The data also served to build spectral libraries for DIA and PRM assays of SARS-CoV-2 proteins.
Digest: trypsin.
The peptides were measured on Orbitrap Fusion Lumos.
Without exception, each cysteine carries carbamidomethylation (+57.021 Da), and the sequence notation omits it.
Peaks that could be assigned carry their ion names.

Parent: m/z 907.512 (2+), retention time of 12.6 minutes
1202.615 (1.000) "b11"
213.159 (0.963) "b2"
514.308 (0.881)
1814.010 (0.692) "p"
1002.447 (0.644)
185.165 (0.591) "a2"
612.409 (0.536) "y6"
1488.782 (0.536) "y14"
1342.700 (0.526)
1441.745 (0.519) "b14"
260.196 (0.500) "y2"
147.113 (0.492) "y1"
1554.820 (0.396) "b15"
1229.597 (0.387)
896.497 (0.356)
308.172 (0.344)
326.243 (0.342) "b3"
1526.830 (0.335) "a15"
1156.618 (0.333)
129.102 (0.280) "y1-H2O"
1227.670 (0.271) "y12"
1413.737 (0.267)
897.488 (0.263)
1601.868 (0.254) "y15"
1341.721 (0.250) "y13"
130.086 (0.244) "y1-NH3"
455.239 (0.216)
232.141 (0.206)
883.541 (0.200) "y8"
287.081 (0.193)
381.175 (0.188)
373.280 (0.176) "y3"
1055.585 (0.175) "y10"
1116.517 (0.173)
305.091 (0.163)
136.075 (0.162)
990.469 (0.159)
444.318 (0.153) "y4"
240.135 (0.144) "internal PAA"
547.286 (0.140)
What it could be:
* VLLFNATGDRDPAALLK [high]
Elemental formula: C82H136N22O24; Theoretical neutral mass: 1813.0098 Da; Share of listed intensity explained: 62%; Residues the ladder does not order: V1-L2, A6-T7, G8-D9, R10-D11, P12-A13